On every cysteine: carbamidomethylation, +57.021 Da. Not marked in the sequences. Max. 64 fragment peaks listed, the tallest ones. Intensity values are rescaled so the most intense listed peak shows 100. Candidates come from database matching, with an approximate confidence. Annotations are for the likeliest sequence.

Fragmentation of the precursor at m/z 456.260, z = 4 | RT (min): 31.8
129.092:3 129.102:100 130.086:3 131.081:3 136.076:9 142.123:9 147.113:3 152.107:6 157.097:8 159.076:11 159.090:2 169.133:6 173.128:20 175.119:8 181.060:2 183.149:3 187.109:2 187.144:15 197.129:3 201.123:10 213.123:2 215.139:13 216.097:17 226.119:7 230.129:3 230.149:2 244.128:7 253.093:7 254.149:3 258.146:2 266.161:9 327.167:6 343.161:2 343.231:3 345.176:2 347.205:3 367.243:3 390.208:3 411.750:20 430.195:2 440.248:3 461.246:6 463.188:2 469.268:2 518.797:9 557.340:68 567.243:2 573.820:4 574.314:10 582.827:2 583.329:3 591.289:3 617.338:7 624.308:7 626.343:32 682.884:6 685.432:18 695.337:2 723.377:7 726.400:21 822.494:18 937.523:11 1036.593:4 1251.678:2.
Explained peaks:
347.205  y3
557.340  y5
685.432  y6
822.494  y7
411.750  y7(2+)
937.523  y8
469.268  y8(2+)
1036.593  y9
518.797  y9(2+)
582.827  y10(2+)
1251.678  y11
626.343  y11(2+)
682.884  y12(2+)
726.400  y13(2+)
215.139  b2
573.820  y10-18(2+)
574.314  y10-17(2+)
617.338  y11-18(2+)
197.129  b2-18
254.149  b3-18
440.248  b5-18
187.144  a2
129.102  int. GV-28
131.081  int. TG-28
157.097  int. GV
159.076  int. TG
173.128  int. SI-28
187.109  int. VS
201.123  int. SI
216.097  int. SQ
226.119  int. GVS-18
244.128  int. GVS
253.093  int. N(deam)H
258.146  int. TGV
266.161  int. HK
343.161  int. QVN(deam)
345.176  int. TGVS
367.243  int. PLR
430.195  int. SQVN(deam)
583.329  y10(2+) iso1
Proposed peptides:
1. LTGVSISQVN(deam)HKPLRTA (confidence 99%)
Modifications: deamidation on N10; Theoretical neutral mass: 1821.0108 Da; Protein: Flotillin-1 (FLOT1, O75955); Residues: 411-427; Observed mass: 1821.011 Da; Residues the ladder does not order: L1-T2, G3-V4, P13-L14, R15-A17

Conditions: This one is from Homo sapiens. The sample: clinical group: rheumatoid arthritis; material: CD14+ monocytes; method: LC-MS/MS Q Exactive. The fragments were produced by HCD.